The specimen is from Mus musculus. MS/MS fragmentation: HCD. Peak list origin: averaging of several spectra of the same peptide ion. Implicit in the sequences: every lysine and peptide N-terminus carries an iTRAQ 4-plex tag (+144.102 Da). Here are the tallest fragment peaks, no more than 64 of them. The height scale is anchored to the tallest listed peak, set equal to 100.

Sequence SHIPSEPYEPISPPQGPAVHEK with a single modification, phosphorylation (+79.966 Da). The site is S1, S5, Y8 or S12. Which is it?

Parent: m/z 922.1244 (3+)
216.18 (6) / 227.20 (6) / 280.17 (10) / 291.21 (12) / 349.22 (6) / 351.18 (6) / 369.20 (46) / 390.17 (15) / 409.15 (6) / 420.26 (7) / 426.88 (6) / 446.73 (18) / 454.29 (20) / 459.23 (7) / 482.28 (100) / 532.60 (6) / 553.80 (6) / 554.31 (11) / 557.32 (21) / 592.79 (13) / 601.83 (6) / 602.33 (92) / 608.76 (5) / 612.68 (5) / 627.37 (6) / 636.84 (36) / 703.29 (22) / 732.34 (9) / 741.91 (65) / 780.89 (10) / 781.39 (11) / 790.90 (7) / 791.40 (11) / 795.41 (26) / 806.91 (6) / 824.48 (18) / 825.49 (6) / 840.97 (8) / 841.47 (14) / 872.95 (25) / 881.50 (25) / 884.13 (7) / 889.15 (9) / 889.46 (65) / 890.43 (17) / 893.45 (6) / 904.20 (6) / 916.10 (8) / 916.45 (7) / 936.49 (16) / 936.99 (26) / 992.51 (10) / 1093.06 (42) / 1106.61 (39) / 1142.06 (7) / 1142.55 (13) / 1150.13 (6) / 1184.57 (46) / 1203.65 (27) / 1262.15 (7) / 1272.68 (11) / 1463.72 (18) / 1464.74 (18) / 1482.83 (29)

The modified site is S12, giving SHIPSEPYEPIS(+79.97)PPQGPAVHEK. Ion evidence (b9 2+ at 592.79, y13 2+ at 790.90 and b9 at 1184.57) fits S12, not Y8. When tested against b7 2+ at 446.73, b6 at 795.41 and b9 at 1184.57, the placement at S12 holds and the placement at S5 does not. b2 at 369.20, b3 at 482.28 and b9 at 1184.57: consistent with S12, not with S1.

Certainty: very strong
Fragment annotation:
* 291.21 = y1
* 420.26 = y2
* 557.32 = y3
* 824.48 = y6
* 881.50 = y7
* 1106.61 = y9
* 553.80 = y9 2+
* 1203.65 = y10
* 602.33 = y10 2+
* 790.90 = y13 2+
* 369.20 = b2
* 482.28 = b3
* 795.41 = b6
* 446.73 = b7 2+
* 1184.57 = b9
* 592.79 = b9 2+
* 1272.68 = y11-H3PO4
* 636.84 = y11-H3PO4 2+
* 1482.83 = y13-H3PO4
* 741.91 = y13-H3PO4 2+
* 936.49 = y16-H3PO4 2+
* 1093.06 = y19-H3PO4 2+
* 1463.72 = b12-H3PO4
* 780.89 = b13-H3PO4 2+
* 893.45 = b15-H3PO4 2+
* 454.29 = a3
* 889.46 = p-H3PO4 3+
* 916.45 = p-NH3 3+
* 390.17 = internal EPY
* 703.29 = internal PSEPYE
* 781.39 = b13-H3PO4 2+ isotope
* 791.40 = y13 2+ isotope
* 825.49 = y6 isotope
* 936.99 = y16-H3PO4 2+ isotope
* 1464.74 = b12-H3PO4 isotope